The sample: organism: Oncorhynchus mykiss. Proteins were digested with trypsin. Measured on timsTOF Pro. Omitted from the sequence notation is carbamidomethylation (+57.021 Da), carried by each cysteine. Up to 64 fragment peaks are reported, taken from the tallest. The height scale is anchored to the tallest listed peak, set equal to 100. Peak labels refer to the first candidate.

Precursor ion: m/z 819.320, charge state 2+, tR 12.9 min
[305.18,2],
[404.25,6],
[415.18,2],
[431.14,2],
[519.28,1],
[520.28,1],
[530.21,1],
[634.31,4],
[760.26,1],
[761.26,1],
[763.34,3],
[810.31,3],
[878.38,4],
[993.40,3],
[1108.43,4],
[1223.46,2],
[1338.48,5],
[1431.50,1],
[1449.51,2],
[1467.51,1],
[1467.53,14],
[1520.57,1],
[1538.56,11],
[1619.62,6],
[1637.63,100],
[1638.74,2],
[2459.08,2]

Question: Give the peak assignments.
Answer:
  1637.63 prec
  1467.53 y13
  1538.56 y14
  404.25 y4
  1338.48 y12
  1108.43 y10
  878.38 y8
  634.31 y6
  993.40 y9
  763.34 y7
  810.31 prec-H2O 2+
  305.18 y3
  1449.51 y13-H2O
  1223.46 y11
  415.18 b4
  431.14 internal AEDD
  761.26 y14-NH3 2+
  760.26 b7
  519.28 y5
  1520.57 y14-H2O
  530.21 b5

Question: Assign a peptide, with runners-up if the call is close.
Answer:
  VAEDDDDDEDDVGTK: 99%

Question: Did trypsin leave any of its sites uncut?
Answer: Zero missed sites.

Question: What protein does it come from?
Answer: Prothymosin alpha (GSONMT00039419001, A0A060Z788, Oncorhynchus mykiss), residues 79 to 93.

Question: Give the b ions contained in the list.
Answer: b4, b5 and b7.